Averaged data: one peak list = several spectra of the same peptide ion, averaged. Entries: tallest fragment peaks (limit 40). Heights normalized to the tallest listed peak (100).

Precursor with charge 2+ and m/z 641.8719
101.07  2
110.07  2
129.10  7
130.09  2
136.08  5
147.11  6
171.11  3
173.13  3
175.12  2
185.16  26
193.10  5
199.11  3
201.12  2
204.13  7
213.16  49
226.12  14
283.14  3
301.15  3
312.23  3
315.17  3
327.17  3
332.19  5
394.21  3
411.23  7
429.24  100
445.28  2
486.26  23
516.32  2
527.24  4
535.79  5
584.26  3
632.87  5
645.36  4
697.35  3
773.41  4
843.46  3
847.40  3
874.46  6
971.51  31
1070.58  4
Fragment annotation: y1 (204.13); y2 (332.19); y3 (445.28); y4 (516.32); y5 (645.36); y6 (773.41); y7 (874.46); y8 (971.51); y8^2+ (486.26); y9 (1070.58); y9^2+ (535.79); b2 (213.16); b3 (312.23); y2-NH3 (315.17); a2 (185.16); precursor-H2O^2+ (632.87); internal PT-CO (171.11); internal PT (199.11); internal PTQ (327.17); internal PTQEA (527.24); immonium Q (101.07)
Rank 1: VLVPTQEAIQK[Carbamidomethyl]
Confidence: 0.98
PTMs: carbamidomethylation on K11
Molecular formula: C57H99N15O18
Calculated mass: 1281.7293 Da
Explained intensity: 53%
Protein's organism: Escherichia coli

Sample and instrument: The sample was obtained from Escherichia coli. The spectra were recorded with HCD fragmentation.